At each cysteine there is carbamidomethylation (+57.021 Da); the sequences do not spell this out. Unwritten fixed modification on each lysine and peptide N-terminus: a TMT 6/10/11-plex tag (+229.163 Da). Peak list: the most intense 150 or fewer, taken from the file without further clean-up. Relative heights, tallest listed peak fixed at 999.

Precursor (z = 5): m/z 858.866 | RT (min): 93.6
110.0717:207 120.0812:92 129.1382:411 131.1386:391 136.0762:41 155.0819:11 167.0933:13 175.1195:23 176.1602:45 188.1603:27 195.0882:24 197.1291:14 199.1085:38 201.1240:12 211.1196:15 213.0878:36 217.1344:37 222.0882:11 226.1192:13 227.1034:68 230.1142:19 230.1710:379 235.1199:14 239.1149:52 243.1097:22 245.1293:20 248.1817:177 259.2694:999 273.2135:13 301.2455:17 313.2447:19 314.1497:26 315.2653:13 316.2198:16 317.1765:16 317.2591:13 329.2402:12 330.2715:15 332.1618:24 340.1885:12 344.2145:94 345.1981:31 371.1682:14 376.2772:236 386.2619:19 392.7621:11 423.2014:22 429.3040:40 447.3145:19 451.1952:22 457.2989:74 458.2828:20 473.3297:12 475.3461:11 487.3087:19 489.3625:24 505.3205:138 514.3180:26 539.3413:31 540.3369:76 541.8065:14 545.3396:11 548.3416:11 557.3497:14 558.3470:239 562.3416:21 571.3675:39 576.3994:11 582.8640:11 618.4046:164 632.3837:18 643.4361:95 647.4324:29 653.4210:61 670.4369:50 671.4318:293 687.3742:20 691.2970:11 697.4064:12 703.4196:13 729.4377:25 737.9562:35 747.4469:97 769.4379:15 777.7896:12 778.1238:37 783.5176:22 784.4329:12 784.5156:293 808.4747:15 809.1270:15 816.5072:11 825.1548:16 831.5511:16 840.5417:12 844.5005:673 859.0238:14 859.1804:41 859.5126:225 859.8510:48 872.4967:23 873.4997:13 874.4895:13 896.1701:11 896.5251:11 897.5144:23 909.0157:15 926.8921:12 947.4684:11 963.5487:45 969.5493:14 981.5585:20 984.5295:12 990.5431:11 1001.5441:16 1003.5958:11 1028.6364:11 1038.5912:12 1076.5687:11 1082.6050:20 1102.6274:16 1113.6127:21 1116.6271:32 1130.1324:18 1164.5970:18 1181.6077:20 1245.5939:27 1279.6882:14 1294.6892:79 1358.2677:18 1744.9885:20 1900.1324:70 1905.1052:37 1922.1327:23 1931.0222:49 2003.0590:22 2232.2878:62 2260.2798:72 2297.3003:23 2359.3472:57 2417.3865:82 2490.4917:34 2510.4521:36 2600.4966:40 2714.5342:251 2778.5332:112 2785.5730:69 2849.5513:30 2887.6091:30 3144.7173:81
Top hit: NITILPFSAENIKPGM(+15.99)TVIAGNAFPDTHPEIEK, carrying a sodium ion in place of a proton (+21.982 Da) at an undetermined site (confidence 75%) / NITILPFSAENIKP(+15.99)GMTVIAGNAFPDTHPEIEK + a sodium ion in place of a proton (+21.982 Da) (site open) (confidence 15%)
The peaks do not settle the modification site.
Protein: UDP-N-acetylmuramate--L-alanine ligase (murC, P40778)
Residues: 47-79
Neutral mass: 4289.294 Da
Peak labels, taking the likeliest candidate:
- y1+ +K, 376.2772
- y2+ +E, 505.3205
- y3+ +I, 618.4046
- y4+ +E, 747.4469
- y5+ +P, 844.5005
- y6+ +H, 981.5585
- y7+ +T, 1082.6050
- y7++, 541.8065
- y9+ +PD, 1294.6892
- b1+ +N, 344.2145
- b2+ +I, 457.2989
- b3+ +T, 558.3470
- b4+ +I, 671.4318
- b5+ +L, 784.5156
- b7+ +PF, 1028.6364
- b13+, 1922.1327
- b15++ +PG, 1038.5912
- b22+, 2778.5332
- b23+ +A, 2849.5513
- y2-H2O+, 487.3087
- y4-H2O+, 729.4377
- y6-H2O+, 963.5487
- b3-H2O+, 540.3369
- b4-H2O+, 653.4210
- b13-NH3+, 1905.1052
- b17-CH4SO+, 2260.2798
- b18-CH4SO+, 2359.3472
- b21-CH4SO+, 2600.4966
- b22-CH4SO+, 2714.5342
- b23-CH4SO+, 2785.5730
- b26-CH4SO+, 3144.7173
- a1+, 316.2198
- a2+, 429.3040
- a4+, 643.4361
- int(PG), 155.0819
- int(PE-CO), 199.1085
- int(TV), 201.1240
- int(TH-CO), 211.1196
- int(PD), 213.0878
- int(PF-CO), 217.1344
- int(PE), 227.1034
- int(HP), 235.1199
- int(TH), 239.1149
- int(AGN), 243.1097
- int(PF), 245.1293
- int(AGNA), 314.1497
- int(PFS), 332.1618
- int(PEI), 340.1885
- int(PDTH), 451.1952
- Imm-H, 110.0717
- Imm-F, 120.0812
- tag ion, 230.1710
- reporter ion, 129.1382
- reporter ion, 131.1386

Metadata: The analysed material came from Bacillus subtilis PY79. Sample conditions: strain: PY79; material: mature spores; extract: high pH reversed-phase peptide fraction; fraction: 6. The digesting enzyme was trypsin. The mass spectrometer was Orbitrap Fusion.